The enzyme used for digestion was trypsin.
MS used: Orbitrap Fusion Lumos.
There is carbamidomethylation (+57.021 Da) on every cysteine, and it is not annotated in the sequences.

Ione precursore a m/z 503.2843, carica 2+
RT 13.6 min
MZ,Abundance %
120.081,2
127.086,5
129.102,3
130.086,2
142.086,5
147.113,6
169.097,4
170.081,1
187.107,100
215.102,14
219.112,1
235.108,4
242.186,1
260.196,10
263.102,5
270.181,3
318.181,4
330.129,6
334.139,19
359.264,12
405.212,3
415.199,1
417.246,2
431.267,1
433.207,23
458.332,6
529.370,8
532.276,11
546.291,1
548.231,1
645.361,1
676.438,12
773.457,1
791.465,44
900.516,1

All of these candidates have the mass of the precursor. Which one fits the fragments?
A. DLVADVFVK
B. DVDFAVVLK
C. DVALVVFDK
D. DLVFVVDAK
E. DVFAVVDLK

Best fit: B
b and y ions matched: 1 for A, 10 for B, 3 for C, 1 for D and 6 for E.

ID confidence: 99%
Annotated peaks:
147.113,y1
260.196,y2
359.264,y3
458.332,y4
529.370,y5
676.438,y6
791.465,y7
215.102,b2
330.129,b3
548.231,b5
129.102,y1-18
130.086,y1-17
242.186,y2-18
773.457,y7-18
187.107,a2
219.112,int. FA
235.108,int. DF-28
263.102,int. DF
270.181,int. AVV
318.181,int. FAV
334.139,int. DFA
417.246,int. FAVV
433.207,int. VDFA
120.081,imm. F